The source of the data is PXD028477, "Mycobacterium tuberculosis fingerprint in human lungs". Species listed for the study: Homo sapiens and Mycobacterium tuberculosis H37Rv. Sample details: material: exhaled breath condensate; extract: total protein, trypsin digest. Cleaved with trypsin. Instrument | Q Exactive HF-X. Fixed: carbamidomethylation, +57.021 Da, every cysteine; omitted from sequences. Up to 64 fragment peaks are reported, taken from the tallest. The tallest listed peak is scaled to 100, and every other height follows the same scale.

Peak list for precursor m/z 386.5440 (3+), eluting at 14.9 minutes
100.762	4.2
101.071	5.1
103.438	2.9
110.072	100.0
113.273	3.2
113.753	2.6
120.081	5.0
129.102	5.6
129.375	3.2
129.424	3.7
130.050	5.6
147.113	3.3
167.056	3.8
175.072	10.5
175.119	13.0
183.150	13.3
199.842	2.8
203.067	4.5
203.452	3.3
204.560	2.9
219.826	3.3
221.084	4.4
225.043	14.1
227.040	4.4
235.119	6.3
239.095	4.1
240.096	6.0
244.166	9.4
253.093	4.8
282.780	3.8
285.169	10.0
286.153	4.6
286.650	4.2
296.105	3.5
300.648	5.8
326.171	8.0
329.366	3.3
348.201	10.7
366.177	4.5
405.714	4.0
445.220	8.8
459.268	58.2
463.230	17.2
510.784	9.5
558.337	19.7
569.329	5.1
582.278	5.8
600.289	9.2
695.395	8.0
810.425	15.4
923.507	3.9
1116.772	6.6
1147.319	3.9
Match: HPIDHVGVQR, 0.99
Chemical formula: C50H80N18O14 | Theoretical neutral mass: 1156.6101 Da | Share of listed intensity explained: 68% | Source protein: Sulfite reductase [ferredoxin] (sir, P9WJ03) | Position in protein: 327-336 | Organism: Mycobacterium tuberculosis | Precursor neutral mass: 1156.610 Da
Fragment ions:
mz,ion
101.071,Imm-Q
110.072,Imm-H
175.119,y1
235.119,b2
253.093,int. DH
285.169,y2-H2O
286.153,y2-NH3
300.648,b5 2+
326.171,int. PID
348.201,b3
366.177,int. IDH
405.714,y7 2+
445.220,b4-H2O
459.268,y4
463.230,b4
510.784,y9 2+
558.337,y5
582.278,b5-H2O
600.289,b5
695.395,y6
810.425,y7
923.507,y8